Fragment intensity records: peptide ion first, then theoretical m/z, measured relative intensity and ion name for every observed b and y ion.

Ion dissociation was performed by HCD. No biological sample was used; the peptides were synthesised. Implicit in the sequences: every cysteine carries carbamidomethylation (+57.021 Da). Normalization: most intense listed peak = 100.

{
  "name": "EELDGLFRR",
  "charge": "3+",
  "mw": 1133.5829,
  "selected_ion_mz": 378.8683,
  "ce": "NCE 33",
  "mzs": [175.119,239.648,324.701,382.214,438.756,478.288,503.277,648.394],
  "intensities": [15,2,100,44,30,3,5,2],
  "ion": ["y1","y3 2+","y5 2+","y6 2+","y7 2+","y3","y8 2+","y5"]
}

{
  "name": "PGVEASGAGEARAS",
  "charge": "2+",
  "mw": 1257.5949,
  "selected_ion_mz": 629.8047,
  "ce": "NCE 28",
  "mzs": [106.050,155.081,254.150,333.188,383.193,404.225,454.230,533.268,541.262,541.765,577.283,590.289,661.326,669.320,718.348,805.380,855.384,876.417,1005.460,1104.528,1161.549],
  "intensities": [3,40,54,12,68,25,34,9,20,18,26,38,20,11,61,100,11,84,64,15,29],
  "ion": ["y1","b2","b3","y3","b4","y4","b5","y5","b6","b12 2+","b13 2+","y6","y7","b8","y8","y9","b10","y10","y11","y12","y13"]
}

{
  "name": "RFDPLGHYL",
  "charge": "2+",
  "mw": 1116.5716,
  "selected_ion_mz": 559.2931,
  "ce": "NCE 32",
  "mzs": [132.102,295.165,304.177,315.174,412.214,419.204,432.224,489.246,493.746,516.257,602.330,629.341,686.362,699.382,823.421],
  "intensities": [4,16,2,2,58,55,6,4,12,4,1,13,100,10,38],
  "ion": ["y1","y2","b2","b5 2+","b7 2+","b3","y3","y4","b8 2+","b4","y5","b5","b6","y6","b7"]
}